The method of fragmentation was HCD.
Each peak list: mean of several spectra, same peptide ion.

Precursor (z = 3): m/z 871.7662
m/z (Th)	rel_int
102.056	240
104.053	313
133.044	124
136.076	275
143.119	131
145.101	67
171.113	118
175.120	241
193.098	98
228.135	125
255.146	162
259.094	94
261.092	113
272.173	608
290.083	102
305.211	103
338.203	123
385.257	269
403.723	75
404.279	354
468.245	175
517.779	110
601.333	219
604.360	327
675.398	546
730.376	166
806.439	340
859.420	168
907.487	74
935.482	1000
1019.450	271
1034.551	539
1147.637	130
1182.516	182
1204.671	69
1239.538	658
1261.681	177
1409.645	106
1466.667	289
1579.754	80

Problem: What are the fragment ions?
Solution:
  102.056 imm E
  104.053 imm M
  133.044 imm C(cam)
  136.076 imm Y
  143.119 int. LG-CO
  171.113 int. LG
  175.120 y(1)+
  228.135 int. LGG
  255.146 y(2)-NH3+
  259.094 int. EE
  261.092 int. ME
  272.173 y(2)+
  290.083 int. C[Carbamidomethyl]E
  305.211 tag ion
  385.257 y(3)+
  404.279 b(1)+
  601.333 y(5)+
  604.360 b(3)+
  675.398 b(4)+
  730.376 y(6)+
  806.439 b(5)+
  859.420 y(7)+
  907.487 a(6)+
  935.482 b(6)+
  1019.450 y(8)+
  1034.551 b(7)+
  1147.637 b(8)+
  1182.516 y(9)+
  1204.671 b(9)+
  1239.538 y(10)+
  1261.681 b(10)+
  1409.645 y(12)+
  1466.667 y(13)+
  1579.754 y(14)+

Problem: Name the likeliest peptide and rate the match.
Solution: [iTRAQ8plex]-VAEAMEVLGGIGYC[Carbamidomethyl]EESELPR (0.99)

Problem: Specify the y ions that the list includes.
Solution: y1, y2, y3, y5, y6, y7, y8, y9, y10, y12, y13 and y14.

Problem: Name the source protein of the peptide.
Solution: Putative acyl-CoA dehydrogenase AidB (aidB, P33224), residues 393 to 413.

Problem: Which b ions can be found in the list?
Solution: b1, b3, b4, b5, b6, b7, b8, b9 and b10.

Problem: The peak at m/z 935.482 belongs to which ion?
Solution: The peak at m/z 935.482 comes from b(6)+, that is, the first 6 residues (VAEAME), charge 1+.